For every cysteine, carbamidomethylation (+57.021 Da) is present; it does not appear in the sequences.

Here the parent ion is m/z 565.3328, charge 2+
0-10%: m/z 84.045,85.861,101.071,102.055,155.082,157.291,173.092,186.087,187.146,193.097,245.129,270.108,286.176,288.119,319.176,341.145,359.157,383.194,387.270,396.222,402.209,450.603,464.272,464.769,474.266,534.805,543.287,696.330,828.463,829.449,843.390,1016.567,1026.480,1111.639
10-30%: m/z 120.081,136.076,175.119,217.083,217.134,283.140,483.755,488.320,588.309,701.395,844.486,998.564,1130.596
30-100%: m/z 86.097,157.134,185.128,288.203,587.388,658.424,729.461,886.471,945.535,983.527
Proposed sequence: LATDAAVTVLR
Reliability: 99%
Runners-up: none in contention
Mods: none; Monoisotopic mass: 1128.6503 Da; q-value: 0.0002; From protein: T-complex protein 1 subunit theta (NEMVEDRAFT_v1g244189, A7SBU6)
Matched peaks: 86.097 -> imm(L/I) | 155.082 -> internal AT-H2O | 157.134 -> a2 | 173.092 -> internal AT | 175.119 -> y1 | 185.128 -> b2 | 217.083 -> internal TD | 270.108 -> internal ATD-H2O | 286.176 -> b3 | 288.119 -> internal ATD | 288.203 -> y2 | 359.157 -> internal ATDA | 383.194 -> b4-H2O | 387.270 -> y3 | 488.320 -> y4 | 587.388 -> y5 | 658.424 -> y6 | 729.461 -> y7 | 844.486 -> y8 | 945.535 -> y9 | 998.564 -> y10-H2O | 1016.567 -> y10

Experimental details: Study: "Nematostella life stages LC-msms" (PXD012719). Source organism: Nematostella vectensis. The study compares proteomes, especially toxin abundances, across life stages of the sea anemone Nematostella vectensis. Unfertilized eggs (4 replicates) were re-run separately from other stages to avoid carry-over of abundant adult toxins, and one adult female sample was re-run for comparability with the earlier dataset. Protease used: trypsin. What were the spectra measured on? Q Exactive. Peaks come from MaxQuant's processed lists, in which most multiply charged fragments are given as 1+.